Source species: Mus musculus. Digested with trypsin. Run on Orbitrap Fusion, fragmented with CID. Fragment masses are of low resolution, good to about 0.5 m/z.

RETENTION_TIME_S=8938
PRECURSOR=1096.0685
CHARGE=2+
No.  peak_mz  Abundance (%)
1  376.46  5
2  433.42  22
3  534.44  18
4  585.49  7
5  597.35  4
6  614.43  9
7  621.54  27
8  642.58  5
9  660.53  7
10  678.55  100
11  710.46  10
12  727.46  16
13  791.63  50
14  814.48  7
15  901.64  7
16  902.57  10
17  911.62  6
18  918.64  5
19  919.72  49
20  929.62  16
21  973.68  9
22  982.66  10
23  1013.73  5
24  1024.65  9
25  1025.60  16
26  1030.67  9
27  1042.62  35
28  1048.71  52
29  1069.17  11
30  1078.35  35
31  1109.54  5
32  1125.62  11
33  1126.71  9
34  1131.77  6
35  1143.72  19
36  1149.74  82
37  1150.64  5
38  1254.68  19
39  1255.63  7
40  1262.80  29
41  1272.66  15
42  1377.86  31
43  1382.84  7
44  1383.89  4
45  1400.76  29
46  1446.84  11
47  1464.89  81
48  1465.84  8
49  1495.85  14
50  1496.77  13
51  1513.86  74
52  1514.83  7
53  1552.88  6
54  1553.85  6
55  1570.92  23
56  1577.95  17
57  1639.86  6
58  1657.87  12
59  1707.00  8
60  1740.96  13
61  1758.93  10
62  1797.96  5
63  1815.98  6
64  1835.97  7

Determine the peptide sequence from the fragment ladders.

Taking the precursor at m/z 1096.0685 with its charge of 2+, we get a neutral mass of 2190.122 Da.

The y series goes from the C-terminus, and its starting value is water plus a proton (19.018):
y1 376.46: +357.44 = K(+229.16)
y2 433.42: +56.96 = G
y3 534.44: +101.02 = T
y4 621.54: +87.10 = S
y5 678.55: +57.01 = G
y6 791.63: +113.08 = L/I
y7 919.72: +128.09 = Q
y8 1048.71: +128.99 = E
y9 1149.74: +101.03 = T
y10 1262.80: +113.06 = L/I
y11 1377.86: +115.06 = D
y12 1464.89: +87.03 = S
y13 1577.95: +113.06 = L/I
y14 1707.00: +129.05 = E
y15 1835.97: +128.97 = E
From the last y ion to the intact peptide (MH+): 355.16 = residues left unassigned

With a proton (1.007) as the starting point, the b ladder from the N-terminus reads:
b ion 614.43: +613.42 = residues left unassigned
b ion 727.46: +113.03 = L/I
b ion 814.48: +87.02 = S
b ion 929.62: +115.14 = D
b ion 1042.62: +113.00 = L/I
b ion 1143.72: +101.10 = T
b ion 1272.66: +128.94 = E
b ion 1400.76: +128.10 = Q
b ion 1513.86: +113.10 = L/I
b ion 1570.92: +57.06 = G
b ion 1657.87: +86.95 = S
b ion 1758.93: +101.06 = T
b ion 1815.98: +57.05 = G
MH+ - H2O - last b ion: 357.14 = K(+229.16)

The steps fix [gap 355.16]EELSDLTEQLGSTGK[TMT6plex], where a mass stands for residues that they leave open. L is written for L/I.

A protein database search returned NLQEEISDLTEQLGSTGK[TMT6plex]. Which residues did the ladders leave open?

NLQ weighs 355.186, for the gap of 355.16.
Total: 2190.122 Da calculated, 2190.122 Da from the precursor.

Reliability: near certain
Fragment ions: 376.46 (y1), 433.42 (y2), 534.44 (y3), 597.35 (b5-NH3), 614.43 (b5), 621.54 (y4), 660.53 (y5-H2O), 678.55 (y5), 710.46 (b6-NH3), 727.46 (b6), 791.63 (y6), 814.48 (b7), 902.57 (y7-NH3), 911.62 (b8-H2O), 918.64 (y15++), 919.72 (y7), 929.62 (b8), 973.68 (y16-H2O++), 982.66 (y16++), 1024.65 (b9-H2O), 1025.60 (b9-NH3), 1030.67 (y8-H2O), 1042.62 (b9), 1048.71 (y8), 1125.62 (b10-H2O), 1126.71 (b10-H2O isotope), 1131.77 (y9-H2O), 1143.72 (b10), 1149.74 (y9), 1150.64 (y9 isotope), 1254.68 (b11-H2O), 1262.80 (y10), 1272.66 (b11), 1377.86 (y11), 1382.84 (b12-H2O), 1400.76 (b12), 1446.84 (y12-H2O), 1464.89 (y12), 1465.84 (y12 isotope), 1495.85 (b13-H2O), 1513.86 (b13), 1514.83 (b13 isotope), 1552.88 (b14-H2O), 1570.92 (b14), 1577.95 (y13), 1639.86 (b15-H2O), 1657.87 (b15), 1707.00 (y14), 1740.96 (b16-H2O), 1758.93 (b16), 1797.96 (b17-H2O), 1815.98 (b17), 1835.97 (y15)